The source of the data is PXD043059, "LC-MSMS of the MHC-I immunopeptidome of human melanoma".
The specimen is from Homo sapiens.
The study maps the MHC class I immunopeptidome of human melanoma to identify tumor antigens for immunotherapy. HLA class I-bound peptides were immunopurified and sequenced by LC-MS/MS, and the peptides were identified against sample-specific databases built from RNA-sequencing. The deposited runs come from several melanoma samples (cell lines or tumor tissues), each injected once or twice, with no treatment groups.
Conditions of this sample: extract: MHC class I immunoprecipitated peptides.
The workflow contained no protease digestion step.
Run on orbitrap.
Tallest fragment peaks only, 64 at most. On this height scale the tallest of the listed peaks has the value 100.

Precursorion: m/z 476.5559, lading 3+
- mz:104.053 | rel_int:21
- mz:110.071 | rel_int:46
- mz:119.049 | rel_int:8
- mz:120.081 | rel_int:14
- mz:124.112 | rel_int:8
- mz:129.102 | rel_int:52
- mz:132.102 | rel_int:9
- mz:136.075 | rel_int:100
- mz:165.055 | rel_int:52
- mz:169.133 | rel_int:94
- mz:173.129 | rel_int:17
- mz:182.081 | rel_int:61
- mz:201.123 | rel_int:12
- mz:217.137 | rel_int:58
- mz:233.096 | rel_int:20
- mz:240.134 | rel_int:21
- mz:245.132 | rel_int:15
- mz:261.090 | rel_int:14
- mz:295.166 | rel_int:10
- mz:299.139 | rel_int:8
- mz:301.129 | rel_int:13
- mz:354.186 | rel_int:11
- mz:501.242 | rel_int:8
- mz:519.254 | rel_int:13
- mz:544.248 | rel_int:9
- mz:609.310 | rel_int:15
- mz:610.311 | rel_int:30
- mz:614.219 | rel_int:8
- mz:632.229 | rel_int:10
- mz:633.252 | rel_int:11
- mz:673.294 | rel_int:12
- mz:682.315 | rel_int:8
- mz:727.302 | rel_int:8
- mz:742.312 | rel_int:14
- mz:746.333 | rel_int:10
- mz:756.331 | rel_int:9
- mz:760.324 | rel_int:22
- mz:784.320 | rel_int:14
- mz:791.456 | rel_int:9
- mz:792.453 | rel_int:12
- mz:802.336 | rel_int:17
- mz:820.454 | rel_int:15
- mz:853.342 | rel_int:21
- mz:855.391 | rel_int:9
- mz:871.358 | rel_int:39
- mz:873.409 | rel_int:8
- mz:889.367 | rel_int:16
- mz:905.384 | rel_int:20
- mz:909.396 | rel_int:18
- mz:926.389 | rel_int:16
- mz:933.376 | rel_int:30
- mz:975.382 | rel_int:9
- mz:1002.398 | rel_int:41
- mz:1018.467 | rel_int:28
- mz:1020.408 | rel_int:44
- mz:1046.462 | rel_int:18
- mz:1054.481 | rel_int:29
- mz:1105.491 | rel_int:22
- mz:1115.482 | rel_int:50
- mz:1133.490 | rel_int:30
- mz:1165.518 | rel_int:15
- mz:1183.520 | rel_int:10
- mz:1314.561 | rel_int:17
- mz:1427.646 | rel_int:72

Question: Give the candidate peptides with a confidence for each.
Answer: LMEKEDYHSLY
ID confidence: 99%
Close rivals: nothing close

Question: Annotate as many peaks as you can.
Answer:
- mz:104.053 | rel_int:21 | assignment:immonium M
- mz:110.071 | rel_int:46 | assignment:immonium H
- mz:119.049 | rel_int:8 | assignment:?
- mz:120.081 | rel_int:14 | assignment:?
- mz:124.112 | rel_int:8 | assignment:?
- mz:129.102 | rel_int:52 | assignment:?
- mz:132.102 | rel_int:9 | assignment:?
- mz:136.075 | rel_int:100 | assignment:immonium Y
- mz:165.055 | rel_int:52 | assignment:?
- mz:169.133 | rel_int:94 | assignment:?
- mz:173.129 | rel_int:17 | assignment:?
- mz:182.081 | rel_int:61 | assignment:y1
- mz:201.123 | rel_int:12 | assignment:?
- mz:217.137 | rel_int:58 | assignment:a2
- mz:233.096 | rel_int:20 | assignment:?
- mz:240.134 | rel_int:21 | assignment:?
- mz:245.132 | rel_int:15 | assignment:b2
- mz:261.090 | rel_int:14 | assignment:?
- mz:295.166 | rel_int:10 | assignment:y2
- mz:299.139 | rel_int:8 | assignment:?
- mz:301.129 | rel_int:13 | assignment:?
- mz:354.186 | rel_int:11 | assignment:?
- mz:501.242 | rel_int:8 | assignment:y4-H2O
- mz:519.254 | rel_int:13 | assignment:y4
- mz:544.248 | rel_int:9 | assignment:?
- mz:609.310 | rel_int:15 | assignment:?
- mz:610.311 | rel_int:30 | assignment:?
- mz:614.219 | rel_int:8 | assignment:?
- mz:632.229 | rel_int:10 | assignment:?
- mz:633.252 | rel_int:11 | assignment:?
- mz:673.294 | rel_int:12 | assignment:?
- mz:682.315 | rel_int:8 | assignment:y5
- mz:727.302 | rel_int:8 | assignment:?
- mz:742.312 | rel_int:14 | assignment:?
- mz:746.333 | rel_int:10 | assignment:b6
- mz:756.331 | rel_int:9 | assignment:?
- mz:760.324 | rel_int:22 | assignment:?
- mz:784.320 | rel_int:14 | assignment:?
- mz:791.456 | rel_int:9 | assignment:?
- mz:792.453 | rel_int:12 | assignment:?
- mz:802.336 | rel_int:17 | assignment:?
- mz:820.454 | rel_int:15 | assignment:?
- mz:853.342 | rel_int:21 | assignment:?
- mz:855.391 | rel_int:9 | assignment:?
- mz:871.358 | rel_int:39 | assignment:?
- mz:873.409 | rel_int:8 | assignment:?
- mz:889.367 | rel_int:16 | assignment:?
- mz:905.384 | rel_int:20 | assignment:?
- mz:909.396 | rel_int:18 | assignment:b7
- mz:926.389 | rel_int:16 | assignment:y7
- mz:933.376 | rel_int:30 | assignment:?
- mz:975.382 | rel_int:9 | assignment:?
- mz:1002.398 | rel_int:41 | assignment:?
- mz:1018.467 | rel_int:28 | assignment:a8
- mz:1020.408 | rel_int:44 | assignment:?
- mz:1046.462 | rel_int:18 | assignment:b8
- mz:1054.481 | rel_int:29 | assignment:y8
- mz:1105.491 | rel_int:22 | assignment:a9
- mz:1115.482 | rel_int:50 | assignment:b9-H2O
- mz:1133.490 | rel_int:30 | assignment:b9
- mz:1165.518 | rel_int:15 | assignment:y9-H2O
- mz:1183.520 | rel_int:10 | assignment:y9
- mz:1314.561 | rel_int:17 | assignment:y10
- mz:1427.646 | rel_int:72 | assignment:prec

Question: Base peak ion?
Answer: The peak at m/z 136.075 comes from immonium Y, that is, the immonium ion of tyrosine.